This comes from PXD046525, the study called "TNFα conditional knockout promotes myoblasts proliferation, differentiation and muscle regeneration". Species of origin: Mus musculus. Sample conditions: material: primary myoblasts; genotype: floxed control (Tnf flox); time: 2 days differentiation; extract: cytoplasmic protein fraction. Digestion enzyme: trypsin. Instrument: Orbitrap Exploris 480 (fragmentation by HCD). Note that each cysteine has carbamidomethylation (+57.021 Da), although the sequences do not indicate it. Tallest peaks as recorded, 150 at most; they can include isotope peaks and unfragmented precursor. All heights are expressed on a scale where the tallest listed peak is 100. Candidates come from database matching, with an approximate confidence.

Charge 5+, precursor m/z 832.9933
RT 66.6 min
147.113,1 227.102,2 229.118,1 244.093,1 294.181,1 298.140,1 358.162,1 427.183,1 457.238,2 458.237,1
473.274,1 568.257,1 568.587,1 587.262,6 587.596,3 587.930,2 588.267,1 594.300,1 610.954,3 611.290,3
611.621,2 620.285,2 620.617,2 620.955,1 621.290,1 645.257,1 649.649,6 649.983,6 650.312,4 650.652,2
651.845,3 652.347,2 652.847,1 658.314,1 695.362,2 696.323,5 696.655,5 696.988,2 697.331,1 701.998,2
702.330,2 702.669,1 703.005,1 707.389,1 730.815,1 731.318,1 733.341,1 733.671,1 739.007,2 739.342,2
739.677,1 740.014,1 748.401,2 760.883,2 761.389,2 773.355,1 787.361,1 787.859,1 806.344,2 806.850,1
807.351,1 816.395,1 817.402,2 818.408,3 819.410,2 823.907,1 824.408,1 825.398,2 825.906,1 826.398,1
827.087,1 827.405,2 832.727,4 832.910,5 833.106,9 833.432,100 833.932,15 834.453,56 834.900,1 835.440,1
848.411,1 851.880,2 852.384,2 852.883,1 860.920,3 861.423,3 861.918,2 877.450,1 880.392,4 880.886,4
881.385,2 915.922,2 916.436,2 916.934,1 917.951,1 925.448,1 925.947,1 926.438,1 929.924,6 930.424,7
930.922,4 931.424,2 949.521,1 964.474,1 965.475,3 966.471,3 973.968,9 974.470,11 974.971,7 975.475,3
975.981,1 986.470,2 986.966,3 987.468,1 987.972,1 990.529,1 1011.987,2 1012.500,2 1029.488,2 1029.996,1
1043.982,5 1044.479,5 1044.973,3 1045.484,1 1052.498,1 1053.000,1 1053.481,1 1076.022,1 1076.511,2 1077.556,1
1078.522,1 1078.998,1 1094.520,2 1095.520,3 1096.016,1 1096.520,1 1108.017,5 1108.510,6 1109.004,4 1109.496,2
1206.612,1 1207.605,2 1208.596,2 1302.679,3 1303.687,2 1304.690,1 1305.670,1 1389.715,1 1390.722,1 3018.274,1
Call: STVHDQEHIM[Oxidation]EHLEGVIDQPEAEMSPQELQLHYFK 0.99
Chemical formula: C181H274N48O61S2
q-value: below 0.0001
From protein: Multiple coagulation factor deficiency protein 2 homolog (Mcfd2, Q8K5B2)
Residues: 43-77
Species: Mus musculus
Observed mass: 4159.930 Da
Interpreted peaks:
ion	m/z
y1	147.113
int(PE)	227.102
int(ID)	229.118
int(DQ)	244.093
y2	294.181
int(PEA)	298.140
int(PEAE)	427.183
y3	457.238
y3 M+1	458.237
b14+++	568.257
b14+++ M+1	568.587
b15+++	587.262
b15+++ M+1	587.596
b15+++ M+2	587.930
b15+++ M+3	588.267
y4	594.300
b16+++	620.285
b16+++ M+1	620.617
b16+++ M+2	620.955
b16+++ M+3	621.290
int(PEAEMS)	645.257
y16+++	649.649
y16+++ M+1	649.983
y16+++ M+2	650.312
y16+++ M+3	650.652
y10++	651.845
y10++ M+1	652.347
y10++ M+2	652.847
y11++	695.362
b18+++	696.323
b18+++ M+1	696.655
b18+++ M+2	696.988
y5	707.389
b12++	730.815
b12++ M+1	731.318
b19+++	739.007
b19+++ M+1	739.342
b19+++ M+2	739.677
b19+++ M+3	740.014
y12++	760.883
y12++ M+1	761.389
b13++	787.361
b13++ M+1	787.859
y13-H2O++	816.395
y6-NH3	818.408
y6-NH3 M+1	819.410
y13++	825.398
y13++ M+1	825.906
y6	835.440
b14++	851.880
b14++ M+1	852.384
b14++ M+2	852.883
y14++	860.920
y14++ M+1	861.423
y14++ M+2	861.918
b15++	880.392
b15++ M+1	880.886
b15++ M+2	881.385
y15-H2O++	916.436
y15-H2O++ M+1	916.934
y15++	925.448
y15++ M+1	925.947
b16++	929.924
b16++ M+1	930.424
b16++ M+2	930.922
b16++ M+3	931.424
y16++	973.968
y16++ M+1	974.470
y16++ M+2	974.971
y16++ M+3	975.475
b17++	986.470
b17++ M+1	986.966
b17++ M+2	987.468
b17++ M+3	987.972
b9-H2O	1029.488
b18++	1043.982
b18++ M+1	1044.479
b18++ M+2	1044.973
b18++ M+3	1045.484
y27+++	1076.511
y8	1077.556
y18++	1095.520
y18++ M+1	1096.016
y18++ M+2	1096.520
b19++	1108.017
b19++ M+1	1108.510
b19++ M+2	1109.004
b19++ M+3	1109.496
y10	1302.679
y10 M+1	1303.687
y10 M+2	1304.690
y11	1389.715
y11 M+1	1390.722